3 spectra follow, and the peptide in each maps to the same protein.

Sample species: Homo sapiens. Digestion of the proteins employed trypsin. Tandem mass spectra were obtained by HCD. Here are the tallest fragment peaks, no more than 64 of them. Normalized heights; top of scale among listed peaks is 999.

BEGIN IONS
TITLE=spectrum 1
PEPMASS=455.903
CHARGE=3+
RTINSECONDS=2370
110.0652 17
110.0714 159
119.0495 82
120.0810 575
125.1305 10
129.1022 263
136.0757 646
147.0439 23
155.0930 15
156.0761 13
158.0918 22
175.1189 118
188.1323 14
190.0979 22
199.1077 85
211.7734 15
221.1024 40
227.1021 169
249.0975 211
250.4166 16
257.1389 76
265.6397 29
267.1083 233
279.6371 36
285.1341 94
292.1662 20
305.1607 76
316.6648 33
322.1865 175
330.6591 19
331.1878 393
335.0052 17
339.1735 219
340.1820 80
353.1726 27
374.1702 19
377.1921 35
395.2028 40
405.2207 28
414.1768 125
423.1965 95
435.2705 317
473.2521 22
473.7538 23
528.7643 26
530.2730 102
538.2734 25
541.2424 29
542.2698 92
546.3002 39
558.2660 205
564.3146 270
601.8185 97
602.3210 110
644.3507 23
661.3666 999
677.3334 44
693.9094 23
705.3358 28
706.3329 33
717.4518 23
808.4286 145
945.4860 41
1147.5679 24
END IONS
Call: YKEHFPEIFR (prob. 0.99)
Fragment matches: 175.1189 [y1]; 322.1865 [y2]; 435.2705 [y3]; 564.3146 [y4]; 661.3666 [y5]; 331.1878 [y5++]; 808.4286 [y6]; 945.4860 [y7]; 473.2521 [y7++]; 601.8185 [y9++]; 292.1662 [b2]; 558.2660 [b4]; 279.6371 [b4++]; 705.3358 [b5]; 353.1726 [b5++]; 158.0918 [y1-NH3]; 305.1607 [y2-NH3]; 546.3002 [y4-H2O]; 528.7643 [y8-H2O++]; 541.2424 [b4-NH3]; 530.2730 [a4]; 199.1077 [internal PE-CO]; 227.1021 [internal PE]; 249.0975 [internal EH-H2O]; 257.1389 [internal HF-CO]; 267.1083 [internal EH]; 285.1341 [internal HF]; 374.1702 [internal FPE]; 377.1921 [internal KEH-H2O]; 395.2028 [internal KEH]; 414.1768 [internal EHF]; 542.2698 [internal KEHF]; 110.0714 [imm. H]; 120.0810 [imm. F]; 136.0757 [imm. Y]; 473.7538 [y7++ M+1]; 602.3210 [y9++ M+1]

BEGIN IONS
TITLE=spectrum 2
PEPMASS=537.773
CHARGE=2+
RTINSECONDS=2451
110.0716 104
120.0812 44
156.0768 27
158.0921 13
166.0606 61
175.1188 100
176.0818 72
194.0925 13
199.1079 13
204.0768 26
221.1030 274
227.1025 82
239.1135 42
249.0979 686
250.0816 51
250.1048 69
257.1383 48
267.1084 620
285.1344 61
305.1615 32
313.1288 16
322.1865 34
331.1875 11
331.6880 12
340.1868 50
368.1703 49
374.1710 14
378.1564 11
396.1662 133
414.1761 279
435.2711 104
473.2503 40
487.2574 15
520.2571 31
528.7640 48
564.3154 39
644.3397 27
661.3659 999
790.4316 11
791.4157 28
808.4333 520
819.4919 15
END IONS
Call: EHFPEIFR (prob. 0.99)
Fragment matches: 175.1188 [y1]; 322.1865 [y2]; 435.2711 [y3]; 564.3154 [y4]; 661.3659 [y5]; 331.1875 [y5++]; 808.4333 [y6]; 473.2503 [y7++]; 267.1084 [b2]; 414.1761 [b3]; 158.0921 [y1-NH3]; 305.1615 [y2-NH3]; 644.3397 [y5-NH3]; 249.0979 [b2-H2O]; 396.1662 [b3-H2O]; 239.1135 [a2]; 528.7640 [prec-H2O++]; 199.1079 [internal PE-CO]; 227.1025 [internal PE]; 257.1383 [internal HF-CO]; 285.1344 [internal HF]; 340.1868 [internal PEI]; 374.1710 [internal FPE]; 487.2574 [internal FPEI]; 110.0716 [imm. H]; 120.0812 [imm. F]

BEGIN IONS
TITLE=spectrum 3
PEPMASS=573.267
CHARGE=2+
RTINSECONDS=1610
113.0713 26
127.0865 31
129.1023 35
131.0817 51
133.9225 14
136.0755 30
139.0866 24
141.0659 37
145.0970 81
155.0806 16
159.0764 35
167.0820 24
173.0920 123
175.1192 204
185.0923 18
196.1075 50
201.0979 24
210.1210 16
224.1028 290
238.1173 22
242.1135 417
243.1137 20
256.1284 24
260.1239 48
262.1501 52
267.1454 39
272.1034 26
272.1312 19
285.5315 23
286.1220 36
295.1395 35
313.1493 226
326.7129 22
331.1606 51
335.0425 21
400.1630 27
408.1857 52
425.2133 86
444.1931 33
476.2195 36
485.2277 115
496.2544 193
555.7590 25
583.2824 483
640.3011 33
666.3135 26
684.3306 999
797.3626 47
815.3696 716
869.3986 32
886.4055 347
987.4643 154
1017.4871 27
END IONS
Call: GTTAMTSAYSR (prob. 0.99)
Fragment matches: 175.1192 [y1]; 262.1501 [y2]; 425.2133 [y3]; 496.2544 [y4]; 583.2824 [y5]; 684.3306 [y6]; 815.3696 [y7]; 408.1857 [y7++]; 886.4055 [y8]; 987.4643 [y9]; 159.0764 [b2]; 260.1239 [b3]; 331.1606 [b4]; 666.3135 [y6-H2O]; 797.3626 [y7-H2O]; 485.2277 [y9-H2O++]; 141.0659 [b2-H2O]; 242.1135 [b3-H2O]; 313.1493 [b4-H2O]; 444.1931 [b5-H2O]; 131.0817 [a2]; 145.0970 [internal TA-CO]; 155.0806 [internal TA-H2O]; 173.0920 [internal TA]; 136.0755 [imm. Y]

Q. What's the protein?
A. Melanoma-associated antigen B4 (MAGEB4, O15481).

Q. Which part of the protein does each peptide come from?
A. YKEHFPEIFR (143-152), EHFPEIFR (145-152), GTTAMTSAYSR (326-336).

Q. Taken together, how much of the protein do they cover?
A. 21 of the 346 residues, or 6%.